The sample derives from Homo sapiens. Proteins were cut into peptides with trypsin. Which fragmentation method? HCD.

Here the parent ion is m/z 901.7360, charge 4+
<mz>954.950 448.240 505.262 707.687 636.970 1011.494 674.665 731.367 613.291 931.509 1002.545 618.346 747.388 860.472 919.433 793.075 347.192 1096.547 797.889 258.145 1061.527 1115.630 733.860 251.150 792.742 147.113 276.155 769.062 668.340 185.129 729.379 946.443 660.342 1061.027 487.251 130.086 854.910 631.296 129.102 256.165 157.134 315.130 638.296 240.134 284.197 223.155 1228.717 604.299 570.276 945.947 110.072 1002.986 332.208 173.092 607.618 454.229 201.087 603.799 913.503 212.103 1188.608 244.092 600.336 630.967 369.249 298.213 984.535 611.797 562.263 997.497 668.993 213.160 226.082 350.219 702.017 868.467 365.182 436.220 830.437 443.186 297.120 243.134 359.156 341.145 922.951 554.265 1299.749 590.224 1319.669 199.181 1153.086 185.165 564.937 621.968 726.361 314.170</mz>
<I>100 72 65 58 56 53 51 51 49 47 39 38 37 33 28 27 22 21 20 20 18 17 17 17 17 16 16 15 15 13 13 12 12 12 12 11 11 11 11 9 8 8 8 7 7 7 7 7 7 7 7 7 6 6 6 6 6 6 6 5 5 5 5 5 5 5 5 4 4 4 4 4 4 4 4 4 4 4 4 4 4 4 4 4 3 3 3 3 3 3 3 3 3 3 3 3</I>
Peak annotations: 954.950 b17++, 448.240 y4, 505.262 y5, 707.687 b19+++, 636.970 b17+++, 1011.494 b18++, 674.665 b18+++, 731.367 b20+++, 613.291 b16+++, 931.509 y9, 1002.545 y10, 618.346 y6, 747.388 y7, 860.472 y8, 919.433 b16++, 793.075 b22+++ 13C, 347.192 y3, 1096.547 b20++, 797.889 b14++, 258.145 y2-H2O, 1061.527 b19++ 13C, 1115.630 y11, 733.860 b13++, 251.150 b2, 792.742 b22+++, 147.113 y1, 276.155 y2, 769.062 b21+++, 668.340 b12++, 185.129 internal-AL, 729.379 y7-H2O, 946.443 b17-NH3++, 1061.027 b19++, 487.251 y5-H2O, 130.086 y1-NH3, 854.910 b15++, 129.102 y1-H2O, 256.165 internal-ALA, 157.134 internal-AL-CO, 315.130 internal-NEA, 284.197 internal-ALV, 223.155 a2, 1228.717 y12, 570.276 b15+++, 945.947 b17-H2O++, 110.072 H immonium, 1002.986 b18-NH3++, 332.208 b3-H2O, 173.092 internal-AT, 201.087 internal-EA, 913.503 y9-H2O, 1188.608 b22++, 244.092 internal-NE, 600.336 y6-H2O, 369.249 internal-ALAL, 298.213 internal-LAL, 984.535 y10-H2O, 611.797 b11++, 562.263 b10++, 213.160 internal-LV, 226.082 internal-NE-H2O, 350.219 b3, 830.437 b23+++, 443.186 internal-QNEA, 297.120 internal-NEA-H2O, 243.134 internal-LE, 359.156 internal-GTAE, 1299.749 y13, 1153.086 b21++, 185.165 internal-LV-CO, 314.170 internal-EAL
Hits:
#1 HLVTM[Oxidation]ATSEHVIMQNEALVALALIAALELGTAEK, 0.65
#2 HLVTMATSEHVIM[Oxidation]QNEALVALALIAALELGTAEK, 0.35
Protein's organism: Homo sapiens; Neutral mass: 3602.915 Da